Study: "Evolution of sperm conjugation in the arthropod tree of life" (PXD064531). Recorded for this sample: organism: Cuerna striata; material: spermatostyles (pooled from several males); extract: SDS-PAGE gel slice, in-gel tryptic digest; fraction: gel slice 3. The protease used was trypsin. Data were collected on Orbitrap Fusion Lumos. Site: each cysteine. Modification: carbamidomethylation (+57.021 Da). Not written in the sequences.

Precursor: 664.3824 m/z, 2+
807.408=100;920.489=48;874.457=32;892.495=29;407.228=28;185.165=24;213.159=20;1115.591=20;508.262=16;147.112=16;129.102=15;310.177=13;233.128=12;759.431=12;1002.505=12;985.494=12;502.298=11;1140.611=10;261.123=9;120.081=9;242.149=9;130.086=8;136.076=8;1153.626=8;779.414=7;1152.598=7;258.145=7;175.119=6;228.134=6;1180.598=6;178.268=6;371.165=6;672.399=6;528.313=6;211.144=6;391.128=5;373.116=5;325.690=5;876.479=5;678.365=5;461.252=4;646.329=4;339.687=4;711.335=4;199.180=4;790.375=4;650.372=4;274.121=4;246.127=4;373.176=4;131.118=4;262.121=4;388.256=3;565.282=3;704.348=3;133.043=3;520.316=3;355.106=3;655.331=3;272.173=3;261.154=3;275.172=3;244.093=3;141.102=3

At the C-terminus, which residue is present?
K, lysine.

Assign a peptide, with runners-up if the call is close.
{"VLLQDSGINIQK": "almost certain, 99%"}

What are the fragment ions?
129.102 y1-H2O; 130.086 y1-NH3; 147.112 y1; 185.165 a2; 213.159 b2; 258.145 y2-NH3; 275.172 y2; 388.256 y3; 502.298 y4; 672.399 y6; 759.431 y7; 874.457 y8; 985.494 y9-NH3; 1002.505 y9; 1115.591 y10

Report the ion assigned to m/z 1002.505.
The m/z 1002.505 peak is y9, meaning the last 9 residues (QDSGINIQK), charge 1+.

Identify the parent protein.
Succinate--CoA ligase [GDP-forming] subunit beta, mitochondrial (g.39815, A0A1B6H359, Cuerna arida), residues 42 to 53.